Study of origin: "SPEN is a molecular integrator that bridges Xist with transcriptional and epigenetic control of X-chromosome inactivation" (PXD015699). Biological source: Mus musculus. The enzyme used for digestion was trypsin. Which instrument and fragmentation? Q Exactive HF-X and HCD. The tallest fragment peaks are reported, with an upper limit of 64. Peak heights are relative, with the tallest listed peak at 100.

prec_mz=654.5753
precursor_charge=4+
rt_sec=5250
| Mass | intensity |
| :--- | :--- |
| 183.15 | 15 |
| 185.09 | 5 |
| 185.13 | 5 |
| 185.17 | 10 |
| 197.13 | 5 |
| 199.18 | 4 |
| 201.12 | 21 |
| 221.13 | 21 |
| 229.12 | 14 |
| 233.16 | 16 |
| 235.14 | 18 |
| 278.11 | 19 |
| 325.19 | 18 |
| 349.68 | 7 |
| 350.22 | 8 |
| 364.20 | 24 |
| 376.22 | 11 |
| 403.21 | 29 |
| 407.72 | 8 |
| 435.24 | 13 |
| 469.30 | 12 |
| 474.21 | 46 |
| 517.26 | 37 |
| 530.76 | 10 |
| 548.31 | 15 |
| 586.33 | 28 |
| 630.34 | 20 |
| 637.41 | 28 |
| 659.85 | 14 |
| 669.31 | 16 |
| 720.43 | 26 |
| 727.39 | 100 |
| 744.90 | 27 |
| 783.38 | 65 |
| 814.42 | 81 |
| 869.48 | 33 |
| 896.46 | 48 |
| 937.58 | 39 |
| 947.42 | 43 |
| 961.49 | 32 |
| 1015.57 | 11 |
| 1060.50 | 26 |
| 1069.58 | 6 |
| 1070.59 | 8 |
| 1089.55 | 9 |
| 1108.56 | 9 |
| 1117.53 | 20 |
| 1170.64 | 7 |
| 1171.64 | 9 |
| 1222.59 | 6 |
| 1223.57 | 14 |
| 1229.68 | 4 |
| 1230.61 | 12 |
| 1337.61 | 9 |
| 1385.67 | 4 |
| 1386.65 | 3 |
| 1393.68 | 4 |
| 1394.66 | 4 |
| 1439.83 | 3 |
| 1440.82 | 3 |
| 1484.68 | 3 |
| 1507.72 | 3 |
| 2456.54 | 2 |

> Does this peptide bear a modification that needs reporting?
No reportable modification.

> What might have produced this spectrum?
GLPYRATENDIYNFFSPLNPMR
Match confidence: high

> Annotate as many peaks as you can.
325.19 → PLN internal
364.20 → y6(2+)
403.21 → y3
407.72 → y7(2+)
517.26 → y4
630.34 → y5
727.39 → y6
783.38 → y19(3+)
814.42 → y7
961.49 → y8
1108.56 → y9
1117.53 → b10
1222.59 → y10
1230.61 → b11
1385.67 → y11
1393.68 → b12
1507.72 → b13
Probable co-eluting peptide: VIHDNFGIVEGLM[Oxidation]TTVHAITATQK (4+), giving y3 376.22, y5 548.31, y8 869.48, b8 896.46